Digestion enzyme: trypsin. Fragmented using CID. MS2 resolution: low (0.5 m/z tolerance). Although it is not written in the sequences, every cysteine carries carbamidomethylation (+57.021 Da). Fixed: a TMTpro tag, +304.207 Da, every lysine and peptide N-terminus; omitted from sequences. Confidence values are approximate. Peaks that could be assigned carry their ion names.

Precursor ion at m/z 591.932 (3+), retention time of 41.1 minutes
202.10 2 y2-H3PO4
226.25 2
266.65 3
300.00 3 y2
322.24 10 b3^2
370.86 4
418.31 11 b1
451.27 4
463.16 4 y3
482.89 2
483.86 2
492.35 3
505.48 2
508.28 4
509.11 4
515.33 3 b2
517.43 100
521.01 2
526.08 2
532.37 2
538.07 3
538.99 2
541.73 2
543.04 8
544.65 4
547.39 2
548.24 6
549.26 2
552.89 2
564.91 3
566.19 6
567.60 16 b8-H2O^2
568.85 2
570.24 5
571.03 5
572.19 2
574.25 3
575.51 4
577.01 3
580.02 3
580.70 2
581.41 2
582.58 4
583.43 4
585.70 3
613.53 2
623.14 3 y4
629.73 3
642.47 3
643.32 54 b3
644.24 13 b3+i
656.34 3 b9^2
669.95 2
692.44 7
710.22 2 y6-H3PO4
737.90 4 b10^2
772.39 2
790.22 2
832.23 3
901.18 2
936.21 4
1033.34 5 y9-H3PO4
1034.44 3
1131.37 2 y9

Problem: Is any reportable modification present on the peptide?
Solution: Yes, list phosphorylation on S11.

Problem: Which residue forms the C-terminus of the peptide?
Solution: Residue: asparagine (N).

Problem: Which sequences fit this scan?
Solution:
1) LPQPPEGQCYS[+79.9663]N 0.99

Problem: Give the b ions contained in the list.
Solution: b1, b2, b3, b9 and b10.

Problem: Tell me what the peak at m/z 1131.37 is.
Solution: The ion y9 gives the peak at m/z 1131.37; it corresponds to the last 9 residues (PPEGQCYSN), charge 1+.

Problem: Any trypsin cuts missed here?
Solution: Zero.